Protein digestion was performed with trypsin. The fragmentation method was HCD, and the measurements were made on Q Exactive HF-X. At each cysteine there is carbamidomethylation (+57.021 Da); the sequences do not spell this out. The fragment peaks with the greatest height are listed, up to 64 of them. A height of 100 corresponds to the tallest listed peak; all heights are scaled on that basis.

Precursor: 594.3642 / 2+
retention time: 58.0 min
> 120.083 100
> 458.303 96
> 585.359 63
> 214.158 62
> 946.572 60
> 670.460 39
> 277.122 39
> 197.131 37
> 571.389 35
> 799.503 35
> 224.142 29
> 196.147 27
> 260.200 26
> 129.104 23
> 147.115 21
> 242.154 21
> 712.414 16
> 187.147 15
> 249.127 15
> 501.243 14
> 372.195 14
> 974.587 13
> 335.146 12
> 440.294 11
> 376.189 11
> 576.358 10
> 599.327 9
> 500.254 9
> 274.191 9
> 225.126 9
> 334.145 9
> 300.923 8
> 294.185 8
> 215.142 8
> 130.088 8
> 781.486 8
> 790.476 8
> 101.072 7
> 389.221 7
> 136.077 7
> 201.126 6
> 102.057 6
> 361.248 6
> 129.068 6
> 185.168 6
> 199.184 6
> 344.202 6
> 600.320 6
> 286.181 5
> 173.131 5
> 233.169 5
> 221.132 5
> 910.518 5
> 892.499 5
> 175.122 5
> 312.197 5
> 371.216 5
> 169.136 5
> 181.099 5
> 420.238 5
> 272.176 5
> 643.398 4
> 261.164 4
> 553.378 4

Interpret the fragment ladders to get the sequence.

Given a precursor m/z of 594.3642 and a charge of 2+, the neutral mass equals 1186.714 Da.

Stepping through the y ions from the C-terminus, beginning from water plus a proton (19.018):
y1 147.115: +128.097 = K
y2 260.200: +113.085 = L/I
y3 361.248: +101.048 = T
y4 458.303: +97.055 = P
y5 571.389: +113.086 = L/I
y6 670.460: +99.071 = V
y7 799.503: +129.043 = E
y8 946.572: +147.069 = F
From the final y ion to the whole peptide (MH+): 241.15 = perhaps L/I + Q (order unknown)

Take a proton (1.007) as the start and read the b series from the N-terminus:
b2 242.154: +241.147 = perhaps L/I + Q (order unknown)
b3 389.221: +147.067 = F

What the steps support is (241.147 Da)FEVLPTLK; they leave the rest open. Each L may be isoleucine.

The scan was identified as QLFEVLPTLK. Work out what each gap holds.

241.147 Da is QL, whose residues add up to 241.143.
Peptide mass: 1186.696 Da (calculated).

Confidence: confident, 99%
Peak annotations:
a1	101.07
imm(E)	102.06
imm(F)	120.08
y1-H2O	129.10
y1-NH3	130.09
y1	147.12
internal TL-CO	187.15
internal TL-H2O	197.13
a2	214.16
internal TL	215.14
b2-H2O	224.14
b2-NH3	225.13
internal LF-CO	233.17
b2	242.15
internal FE-CO	249.13
y2	260.20
internal LF	261.16
internal FE	277.12
internal LPT-H2O	294.19
internal LPT	312.20
y3	361.25
b3-H2O	371.22
b3-NH3	372.20
internal FEV	376.19
b3	389.22
y4-H2O	440.29
y4	458.30
b4-H2O	500.25
b4-NH3	501.24
y5-H2O	553.38
y5	571.39
parent-H2O^2	585.36
b5-H2O	599.33
y6	670.46
b6-H2O	712.41
y7-H2O	781.49
y7	799.50
b8-H2O	910.52
y8	946.57